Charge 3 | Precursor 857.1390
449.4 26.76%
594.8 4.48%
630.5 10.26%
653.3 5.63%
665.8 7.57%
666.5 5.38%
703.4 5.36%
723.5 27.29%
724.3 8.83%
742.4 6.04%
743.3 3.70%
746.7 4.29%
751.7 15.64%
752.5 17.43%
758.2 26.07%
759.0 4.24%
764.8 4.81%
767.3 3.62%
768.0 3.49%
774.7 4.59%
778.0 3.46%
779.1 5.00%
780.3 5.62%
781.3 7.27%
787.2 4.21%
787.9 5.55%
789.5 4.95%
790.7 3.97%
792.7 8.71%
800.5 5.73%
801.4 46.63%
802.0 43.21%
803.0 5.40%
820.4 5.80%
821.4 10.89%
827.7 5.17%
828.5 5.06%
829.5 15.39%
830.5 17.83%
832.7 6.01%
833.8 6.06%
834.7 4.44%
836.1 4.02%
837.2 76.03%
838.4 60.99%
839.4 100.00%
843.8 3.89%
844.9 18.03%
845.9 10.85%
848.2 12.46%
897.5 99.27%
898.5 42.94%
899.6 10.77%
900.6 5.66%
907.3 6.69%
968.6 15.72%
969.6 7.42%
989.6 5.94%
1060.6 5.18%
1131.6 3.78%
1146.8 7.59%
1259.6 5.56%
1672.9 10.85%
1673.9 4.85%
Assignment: VPPPVDAISLAAGAADGVAPPPPPPAPK 90%
Mods: none
Molecular formula: C119H189N29O34
Precursor error: -0.0 ppm
Bond coverage: 11 of 27
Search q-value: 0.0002
Source protein: Uncharacterized protein (CHLRE_03g162150v5, A0A2K3DWH3)
Protein positions: 460-487
Neutral mass: 2568.395 Da
Identified fragments: {"y7+": 703.4, "y8+": 800.5, "y9+": 897.5, "y9++": 449.4, "y10+": 968.6, "b8+": 789.5, "b10+": 989.6, "b11+": 1060.6, "b12+": 1131.6, "b14+": 1259.6, "b14++": 630.5, "b16++": 723.5, "b17++": 751.7, "b18++": 801.4, "b19+": 1672.9, "b19++": 837.2, "b18-H2O++": 792.7, "y9+ isotope": 898.5, "y10+ isotope": 969.6, "b19+ isotope": 1673.9}

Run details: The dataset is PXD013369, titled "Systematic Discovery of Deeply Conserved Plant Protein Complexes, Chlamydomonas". The sample derives from Chlamydomonas reinhardtii. Sample details: run type: fraction series; strain: UTEX 2337 (cell wall-less); material: whole cells; extract: nuclear extract (CelLytic PN kit); method: size exclusion fractionation (BioSep-SEC-s4000), Orbitrap Fusion; fraction: 14. Proteins were cut into peptides with trypsin. Fragments were measured at unit resolution, so match them within 0.5 m/z.